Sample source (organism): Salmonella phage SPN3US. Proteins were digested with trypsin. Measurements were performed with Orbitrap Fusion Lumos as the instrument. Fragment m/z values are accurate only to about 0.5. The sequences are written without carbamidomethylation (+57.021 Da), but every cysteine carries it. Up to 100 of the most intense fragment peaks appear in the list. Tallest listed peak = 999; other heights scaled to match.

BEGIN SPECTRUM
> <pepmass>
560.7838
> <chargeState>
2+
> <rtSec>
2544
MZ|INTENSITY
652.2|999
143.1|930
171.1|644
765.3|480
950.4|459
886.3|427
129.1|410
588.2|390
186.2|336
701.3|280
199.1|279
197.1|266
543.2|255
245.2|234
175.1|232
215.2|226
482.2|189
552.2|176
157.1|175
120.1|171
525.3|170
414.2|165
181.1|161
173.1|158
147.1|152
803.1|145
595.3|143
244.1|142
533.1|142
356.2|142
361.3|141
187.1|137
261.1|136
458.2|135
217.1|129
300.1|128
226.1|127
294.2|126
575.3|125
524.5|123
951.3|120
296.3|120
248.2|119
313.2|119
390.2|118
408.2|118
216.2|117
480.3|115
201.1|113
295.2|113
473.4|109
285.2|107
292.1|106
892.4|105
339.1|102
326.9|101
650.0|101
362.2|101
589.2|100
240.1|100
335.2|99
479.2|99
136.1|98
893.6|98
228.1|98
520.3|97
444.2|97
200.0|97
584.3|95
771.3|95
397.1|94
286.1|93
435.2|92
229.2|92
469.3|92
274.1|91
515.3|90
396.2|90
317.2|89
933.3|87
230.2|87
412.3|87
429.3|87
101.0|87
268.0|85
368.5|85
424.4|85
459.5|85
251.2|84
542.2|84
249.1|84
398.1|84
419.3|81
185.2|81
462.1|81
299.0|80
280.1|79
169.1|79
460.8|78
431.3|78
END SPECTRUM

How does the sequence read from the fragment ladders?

Since the precursor at m/z 560.7838 has charge 2+, its neutral mass is 1119.553 Da.

The y ladder begins at 19.018 (water plus a proton) and is read from the C-terminus:
y1 175.1: +156.1 = R
y2 335.2: +160.1 = C(+57.02)
y3 482.2: +147.0 = maybe F, or M(+15.99)
y4 595.3: +113.1 = L/I
y5 652.2: +56.9 = G
y6 765.3: +113.1 = L/I
y8 950.4: +185.1 = a gap that could be A + N, or G + K/Q
Intact peptide (MH+) less the final y ion: 170.2 = a gap that could be A + V, or G + L/I

Reading the b ions from the N-terminus, with a proton (1.007) as the start:
b2 171.1: +170.1 = a gap that could be A + V, or G + L/I
b3 228.1: +57.0 = G
b4 356.2: +128.1 = K/Q
b5 469.3: +113.1 = L/I

Result: <gap 170.1>G(K/Q)LGL<gap 147.0>CR, incomplete where a mass is shown. L stands for leucine or isoleucine, which have the same mass.

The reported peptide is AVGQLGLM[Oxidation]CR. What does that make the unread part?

- AV: calculated 170.106, observed 170.1
- M[Oxidation]: calculated 147.035, observed 147.0
Its calculated mass is 1119.553 Da, and the precursor gives 1119.553.

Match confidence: 99%
Peak identities: 143.1 a2+ | 157.1 y1-H2O+ | 171.1 b2+ | 175.1 y1+ | 228.1 b3+ | 335.2 y2+ | 339.1 b4-NH3+ | 356.2 b4+ | 469.3 b5+ | 482.2 y3+ | 595.3 y4+ | 652.2 y5+ | 765.3 y6+ | 950.4 y8+ | 951.3 y8+ isotope